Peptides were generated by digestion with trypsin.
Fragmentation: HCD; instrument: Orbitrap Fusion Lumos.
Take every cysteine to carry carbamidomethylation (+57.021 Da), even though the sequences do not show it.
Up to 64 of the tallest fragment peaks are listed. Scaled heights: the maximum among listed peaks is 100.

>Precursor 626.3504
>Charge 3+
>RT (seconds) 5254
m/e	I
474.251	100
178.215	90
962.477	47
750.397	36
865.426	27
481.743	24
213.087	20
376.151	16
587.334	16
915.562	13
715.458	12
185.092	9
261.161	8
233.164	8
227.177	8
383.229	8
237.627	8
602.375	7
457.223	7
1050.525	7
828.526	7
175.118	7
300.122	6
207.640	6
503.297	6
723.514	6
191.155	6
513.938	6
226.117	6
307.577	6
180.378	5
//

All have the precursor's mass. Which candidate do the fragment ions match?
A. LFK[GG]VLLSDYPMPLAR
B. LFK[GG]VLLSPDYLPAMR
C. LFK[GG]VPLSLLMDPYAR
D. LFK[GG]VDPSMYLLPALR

B, LFK[GG]VLLSPDYLPAMR.

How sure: near certain, 99%
Assignments: y1 = 175.118, internal-SP = 185.092, internal-PD = 213.087, internal-LL = 227.177, a2 = 233.164, y4²⁺ = 237.627, b2 = 261.161, internal-SPD = 300.122, internal-PDY = 376.151, y4-NH3 = 457.223, y4 = 474.251, y8²⁺ = 481.743, b3 = 503.297, y5 = 587.334, b4 = 602.375, b5 = 715.458, y6 = 750.397, b6 = 828.526, y7 = 865.426, b7 = 915.562, y8 = 962.477